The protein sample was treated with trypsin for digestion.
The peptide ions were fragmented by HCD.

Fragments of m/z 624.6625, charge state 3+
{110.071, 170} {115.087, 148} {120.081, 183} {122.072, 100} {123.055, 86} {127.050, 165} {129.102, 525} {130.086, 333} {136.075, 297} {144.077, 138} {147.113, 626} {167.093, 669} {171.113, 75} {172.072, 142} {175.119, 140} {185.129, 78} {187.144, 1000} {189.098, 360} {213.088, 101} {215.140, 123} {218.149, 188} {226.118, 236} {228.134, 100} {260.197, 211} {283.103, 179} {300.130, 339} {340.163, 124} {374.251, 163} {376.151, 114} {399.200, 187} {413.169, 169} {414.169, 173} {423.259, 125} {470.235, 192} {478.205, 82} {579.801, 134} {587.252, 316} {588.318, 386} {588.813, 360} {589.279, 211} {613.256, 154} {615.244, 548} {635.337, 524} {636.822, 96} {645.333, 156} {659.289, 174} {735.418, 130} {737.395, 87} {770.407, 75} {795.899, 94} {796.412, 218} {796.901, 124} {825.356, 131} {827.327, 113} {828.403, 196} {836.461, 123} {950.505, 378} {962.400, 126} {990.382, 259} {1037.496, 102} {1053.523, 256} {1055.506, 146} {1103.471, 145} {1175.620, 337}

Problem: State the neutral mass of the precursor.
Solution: M = (m/z − 1.00728) × 3 = 1870.966 Da.

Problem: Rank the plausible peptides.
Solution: (cam)-NQVALNPQNTVFDAKR
ID confidence: good

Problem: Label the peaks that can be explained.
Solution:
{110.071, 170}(?) {115.087, 148}(?) {120.081, 183}(imm. F) {122.072, 100}(?) {123.055, 86}(?) {127.050, 165}(?) {129.102, 525}(?) {130.086, 333}(?) {136.075, 297}(?) {144.077, 138}(a1) {147.113, 626}(?) {167.093, 669}(?) {171.113, 75}(?) {172.072, 142}(b1) {175.119, 140}(y1) {185.129, 78}(?) {187.144, 1000}(?) {189.098, 360}(?) {213.088, 101}(?) {215.140, 123}(?) {218.149, 188}(?) {226.118, 236}(?) {228.134, 100}(?) {260.197, 211}(?) {283.103, 179}(b2-NH3) {300.130, 339}(b2) {340.163, 124}(internal NPQ) {374.251, 163}(y3) {376.151, 114}(?) {399.200, 187}(b3) {413.169, 169}(?) {414.169, 173}(?) {423.259, 125}(?) {470.235, 192}(b4) {478.205, 82}(?) {579.801, 134}(y10-NH3++) {587.252, 316}(?) {588.318, 386}(y10++) {588.813, 360}(?) {589.279, 211}(?) {613.256, 154}(?) {615.244, 548}(?) {635.337, 524}(?) {636.822, 96}(y11-NH3++) {645.333, 156}(y11++) {659.289, 174}(?) {735.418, 130}(y6) {737.395, 87}(y13++) {770.407, 75}(?) {795.899, 94}(?) {796.412, 218}(?) {796.901, 124}(?) {825.356, 131}(?) {827.327, 113}(?) {828.403, 196}(?) {836.461, 123}(y7) {950.505, 378}(y8) {962.400, 126}(?) {990.382, 259}(?) {1037.496, 102}(?) {1053.523, 256}(?) {1055.506, 146}(?) {1103.471, 145}(?) {1175.620, 337}(y10)

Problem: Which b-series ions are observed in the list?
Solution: b1, b2, b3 and b4.

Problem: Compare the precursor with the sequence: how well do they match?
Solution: The expected m/z is 624.6623, making the error +0.4 ppm.